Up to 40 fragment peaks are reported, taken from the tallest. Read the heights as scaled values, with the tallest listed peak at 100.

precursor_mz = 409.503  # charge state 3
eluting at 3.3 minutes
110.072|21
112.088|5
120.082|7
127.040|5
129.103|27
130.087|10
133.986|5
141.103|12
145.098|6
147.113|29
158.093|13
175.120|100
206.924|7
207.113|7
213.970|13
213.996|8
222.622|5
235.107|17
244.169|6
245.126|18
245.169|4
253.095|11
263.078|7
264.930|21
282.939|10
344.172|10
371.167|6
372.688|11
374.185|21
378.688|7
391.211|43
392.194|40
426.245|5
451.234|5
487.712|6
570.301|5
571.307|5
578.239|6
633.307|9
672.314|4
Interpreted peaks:
175.120 → y1
578.239 → y4
487.712 → y8(2+)
253.095 → b2
158.093 → y1-NH3
110.072 → imm H
112.088 → imm R-NH3
Interpretation: DHTTGHNC[+57.0215]ER
Confidence: 0.90
PTMs: carbamidomethylation on C8; Bond coverage: 3 of 9; Species: Danio rerio; Observed mass: 1225.487 Da; Order taken from the database: D1-H2, T3-H6, N7-E9

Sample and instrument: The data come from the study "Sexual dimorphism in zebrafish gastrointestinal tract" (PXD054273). This sample is of Danio rerio origin. Experimental condition: material: gastrointestinal tract. Protein cleavage by trypsin. Spectra were recorded on Q Exactive HF using HCD fragmentation.